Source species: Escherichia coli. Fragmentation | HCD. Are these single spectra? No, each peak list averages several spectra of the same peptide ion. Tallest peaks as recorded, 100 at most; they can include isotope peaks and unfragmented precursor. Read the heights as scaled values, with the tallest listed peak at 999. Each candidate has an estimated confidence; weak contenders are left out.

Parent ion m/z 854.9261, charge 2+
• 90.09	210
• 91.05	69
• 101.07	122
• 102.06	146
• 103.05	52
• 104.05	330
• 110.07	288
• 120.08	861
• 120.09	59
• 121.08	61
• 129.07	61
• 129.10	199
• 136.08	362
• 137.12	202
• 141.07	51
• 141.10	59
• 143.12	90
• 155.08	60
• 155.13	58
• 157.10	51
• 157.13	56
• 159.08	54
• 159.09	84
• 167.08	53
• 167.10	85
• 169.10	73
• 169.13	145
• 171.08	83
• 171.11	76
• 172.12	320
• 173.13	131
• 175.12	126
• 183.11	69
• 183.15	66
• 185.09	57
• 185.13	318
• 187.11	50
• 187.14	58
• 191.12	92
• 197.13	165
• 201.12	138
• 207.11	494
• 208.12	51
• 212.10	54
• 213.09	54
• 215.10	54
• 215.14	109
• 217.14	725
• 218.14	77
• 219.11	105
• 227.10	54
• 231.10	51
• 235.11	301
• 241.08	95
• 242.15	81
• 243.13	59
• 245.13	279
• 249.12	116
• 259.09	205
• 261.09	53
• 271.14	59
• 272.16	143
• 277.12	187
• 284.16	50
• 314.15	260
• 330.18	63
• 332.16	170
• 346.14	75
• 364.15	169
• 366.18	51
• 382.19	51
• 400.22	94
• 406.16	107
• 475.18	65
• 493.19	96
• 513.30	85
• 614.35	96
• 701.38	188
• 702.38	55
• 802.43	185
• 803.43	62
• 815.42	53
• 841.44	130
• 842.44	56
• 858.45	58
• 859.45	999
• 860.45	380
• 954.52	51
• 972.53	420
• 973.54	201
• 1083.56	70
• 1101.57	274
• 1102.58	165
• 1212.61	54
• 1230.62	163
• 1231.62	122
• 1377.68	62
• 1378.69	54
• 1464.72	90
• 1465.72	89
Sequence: MLSFEEIGTSTLQSR(+10)
Match confidence: high, 99%
Lower-ranked matches: nothing close
Calculated mass: 1707.8377 Da | Share of listed intensity explained: 74% | Protein match: Molybdenum cofactor biosynthesis protein B (moaB, P0AEZ9) | Position in protein: 108-122 | Order not fixed by the main ion series: M1-L2
Identified fragments:
- 101.07: Imm-Q
- 102.06: Imm-E
- 104.05: Imm-M
- 120.08: Imm-F
- 121.08: Imm-F isotope
- 141.07: int. GT-H2O
- 143.12: int. IG-CO
- 159.08: int. GT
- 171.11: int. IG
- 173.13: int. LS-CO
- 183.11: int. LS-H2O
- 185.13: y1
- 187.14: int. TL-CO
- 197.13: int. TL-H2O
- 201.12: int. LS
- 207.11: int. SF-CO
- 208.12: int. SF-CO isotope
- 215.14: int. TL
- 217.14: a2
- 218.14: a2 isotope
- 231.10: int. EE-CO
- 235.11: int. SF
- 241.08: int. EE-H2O
- 242.15: int. LQ
- 243.13: int. EI
- 245.13: b2
- 249.12: int. FE-CO
- 259.09: int. EE
- 272.16: y2
- 277.12: int. FE
- 314.15: b3-H2O
- 332.16: b3
- 346.14: int. SFE-H2O
- 364.15: int. SFE
- 400.22: y3
- 406.16: int. FEE
- 493.19: int. SFEE
- 513.30: y4
- 614.35: y5
- 701.38: y6
- 702.38: y6 isotope
- 802.43: y7
- 803.43: y7 isotope
- 841.44: y8-H2O
- 842.44: y8-H2O isotope
- 859.45: y8
- 860.45: y8 isotope
- 954.52: y9-H2O
- 972.53: y9
- 973.54: y9 isotope
- 1083.56: y10-H2O
- 1101.57: y10
- 1102.58: y10 isotope
- 1212.61: y11-H2O
- 1230.62: y11
- 1231.62: y11 isotope
- 1377.68: y12
- 1378.69: y12 isotope
- 1464.72: y13
- 1465.72: y13 isotope